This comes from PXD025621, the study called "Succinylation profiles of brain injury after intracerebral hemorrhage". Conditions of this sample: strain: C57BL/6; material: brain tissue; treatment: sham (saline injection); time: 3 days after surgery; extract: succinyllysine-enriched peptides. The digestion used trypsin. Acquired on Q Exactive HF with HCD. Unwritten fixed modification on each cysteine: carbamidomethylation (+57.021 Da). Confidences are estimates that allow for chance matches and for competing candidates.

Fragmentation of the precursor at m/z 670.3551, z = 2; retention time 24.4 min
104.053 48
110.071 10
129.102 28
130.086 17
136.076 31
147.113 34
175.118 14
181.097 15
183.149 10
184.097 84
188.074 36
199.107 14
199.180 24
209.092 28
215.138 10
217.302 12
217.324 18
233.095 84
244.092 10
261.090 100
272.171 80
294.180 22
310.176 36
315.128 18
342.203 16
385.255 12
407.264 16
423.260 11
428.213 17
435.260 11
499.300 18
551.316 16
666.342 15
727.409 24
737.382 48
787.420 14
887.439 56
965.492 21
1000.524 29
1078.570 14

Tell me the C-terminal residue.
R (arginine).

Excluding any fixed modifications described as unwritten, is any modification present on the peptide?
Yes. The peptide carries the following: succinylation on K6.

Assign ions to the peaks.
175.118 = y1+ +R, 272.171 = y2+ +P, 385.255 = y3+ +I, 499.300 = y4+ +N, 727.409 = y5+ +K[Succinyl], 887.439 = y6+ +C, 1000.524 = y7+ +I, 209.092 = b2-H2O+, 435.260 = b4-H2O+, 199.107 = a2+

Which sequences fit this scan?
EPIICK[Succinyl]NIPR
ID confidence: near certain

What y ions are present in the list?
y1, y2, y3, y4, y5, y6 and y7.

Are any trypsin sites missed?
The peptide contains none.